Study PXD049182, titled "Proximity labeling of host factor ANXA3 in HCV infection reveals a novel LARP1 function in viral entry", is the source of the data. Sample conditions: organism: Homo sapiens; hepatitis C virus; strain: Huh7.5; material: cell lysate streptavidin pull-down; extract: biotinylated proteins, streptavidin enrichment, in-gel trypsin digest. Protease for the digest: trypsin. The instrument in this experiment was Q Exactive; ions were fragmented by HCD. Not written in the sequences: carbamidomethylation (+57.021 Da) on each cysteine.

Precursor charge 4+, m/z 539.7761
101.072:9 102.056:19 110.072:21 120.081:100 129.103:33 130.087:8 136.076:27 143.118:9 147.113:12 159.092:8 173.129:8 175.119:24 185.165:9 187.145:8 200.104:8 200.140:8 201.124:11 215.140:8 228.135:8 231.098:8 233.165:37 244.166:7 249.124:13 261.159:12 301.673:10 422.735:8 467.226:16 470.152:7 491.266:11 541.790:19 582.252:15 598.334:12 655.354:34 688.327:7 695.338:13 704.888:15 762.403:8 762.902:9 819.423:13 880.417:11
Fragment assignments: 102.056 -> immonium E, 110.072 -> immonium H, 120.081 -> immonium F, 175.119 -> y1, 187.145 -> internal-LT-CO, 200.140 -> internal-NL-CO, 215.140 -> internal-LT, 228.135 -> internal-NL, 233.165 -> a2, 261.159 -> b2, 301.673 -> y5^2, 422.735 -> y7^2, 467.226 -> internal-HIES, 491.266 -> y8^2, 541.790 -> y9^2, 598.334 -> y10^2, 655.354 -> y11^2, 704.888 -> y12^2, 762.403 -> y13^2, 762.902 -> y13^2 M+1, 819.423 -> y14^2
Possible identities:
1. LFEENDVNLTHIESRPSR (confidence 99%)
Molecular formula: C92H146N28O32 | Theoretical neutral mass: 2155.0658 Da | Precursor mass error: +4.4 ppm | Cleavages seen: 11 of 17 | From protein: Phenylalanine-4-hydroxylase (PAH, P00439) | Position in protein: 54-71 | Precursor neutral mass: 2155.075 Da | Residues the ladder does not order: L1-F2, I12-E13, S14-S17